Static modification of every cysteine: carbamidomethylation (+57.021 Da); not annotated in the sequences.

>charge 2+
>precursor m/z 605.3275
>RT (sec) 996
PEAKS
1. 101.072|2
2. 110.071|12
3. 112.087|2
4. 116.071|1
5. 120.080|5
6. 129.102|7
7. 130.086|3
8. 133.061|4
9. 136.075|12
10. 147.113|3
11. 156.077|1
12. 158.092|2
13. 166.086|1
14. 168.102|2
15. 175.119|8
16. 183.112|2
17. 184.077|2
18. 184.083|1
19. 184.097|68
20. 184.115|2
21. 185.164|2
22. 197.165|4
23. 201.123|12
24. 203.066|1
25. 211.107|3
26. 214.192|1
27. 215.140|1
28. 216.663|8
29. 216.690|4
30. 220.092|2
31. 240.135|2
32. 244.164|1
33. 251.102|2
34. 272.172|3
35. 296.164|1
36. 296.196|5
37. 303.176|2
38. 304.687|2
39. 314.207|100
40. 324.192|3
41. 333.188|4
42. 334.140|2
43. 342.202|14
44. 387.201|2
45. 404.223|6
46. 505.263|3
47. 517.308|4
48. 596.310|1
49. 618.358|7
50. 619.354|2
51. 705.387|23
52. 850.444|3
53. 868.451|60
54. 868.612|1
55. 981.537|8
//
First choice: K(succ)IYSTLAGTR
Certainty: near certain, 99%
Chemical formula: C53H88N14O18; Theoretical neutral mass: 1208.6401 Da; Precursor mass error: +0.3 ppm; Cleavages seen: 8 of 9; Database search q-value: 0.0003; From protein: Electrogenic aspartate/glutamate antiporter SLC25A12, mitochondrial (Slc25a12, Q8BH59); Species: Mus musculus; Order not fixed by the main ion series: G8-T9
Fragment matches: a_2+ 314.207 | y_8+ 868.451 | y_7+ 705.387 | b_2+ 342.202 | Y immonium 136.075 | a_1+ 201.123 | y_9+ 981.537 | y_1+ 175.119 | y_6+ 618.358 | y_4+ 404.223 | y_3+ 333.188 | y_5+ 517.308 | b_2-H2O+ 324.192 | b_3+ 505.263 | y_8-H2O+ 850.444 | y_4-NH3+ 387.201 | internal-YS 251.102 | R-NH3 immonium 112.087 | y_1-NH3+ 158.092 | internal-TL 215.140

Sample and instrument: In terms of species, the sample is from Mus musculus. Conditions of this sample: strain: C57BL/6; material: brain tissue; treatment: sham (saline injection); time: 3 days after surgery; extract: succinyllysine-enriched peptides. Proteolysis: trypsin. Tandem mass spectra were obtained on Q Exactive HF by means of HCD fragmentation.